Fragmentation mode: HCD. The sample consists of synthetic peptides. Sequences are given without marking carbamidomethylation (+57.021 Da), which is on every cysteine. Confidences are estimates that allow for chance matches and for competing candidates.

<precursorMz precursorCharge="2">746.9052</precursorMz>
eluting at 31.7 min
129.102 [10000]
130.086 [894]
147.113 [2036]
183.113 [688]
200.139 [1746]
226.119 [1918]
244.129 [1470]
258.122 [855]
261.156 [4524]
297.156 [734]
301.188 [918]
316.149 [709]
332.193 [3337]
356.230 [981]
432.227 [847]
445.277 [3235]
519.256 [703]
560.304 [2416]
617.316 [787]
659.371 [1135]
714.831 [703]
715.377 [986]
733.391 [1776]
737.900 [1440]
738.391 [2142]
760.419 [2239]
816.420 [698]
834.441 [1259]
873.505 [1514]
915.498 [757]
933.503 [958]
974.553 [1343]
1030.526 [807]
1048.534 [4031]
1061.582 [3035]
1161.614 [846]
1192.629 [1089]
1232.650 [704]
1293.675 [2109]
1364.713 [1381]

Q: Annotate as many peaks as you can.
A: 147.113 y1, 261.156 y2, 332.193 y3, 445.277 y4, 560.304 y5, 659.371 y6, 760.419 y7, 873.505 y8, 974.553 y9, 1061.582 y10, 1192.629 y11, 1293.675 y12, 1364.713 y13, 200.139 b2, 301.188 b3, 432.227 b4, 519.256 b5, 733.391 b7, 834.441 b8, 933.503 b9, 1048.534 b10, 1161.614 b11, 1232.650 b12, 129.102 y1-H2O, 130.086 y1-NH3, 244.129 y2-NH3, 183.113 b2-NH3, 715.377 b7-H2O, 816.420 b8-H2O, 915.498 b9-H2O, 1030.526 b10-H2O, 737.900 parent-H2O++, 738.391 parent-NH3++, 316.149 int(TVD)

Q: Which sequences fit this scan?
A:
1) KATMSTLTVDIANK (confidence 0.99)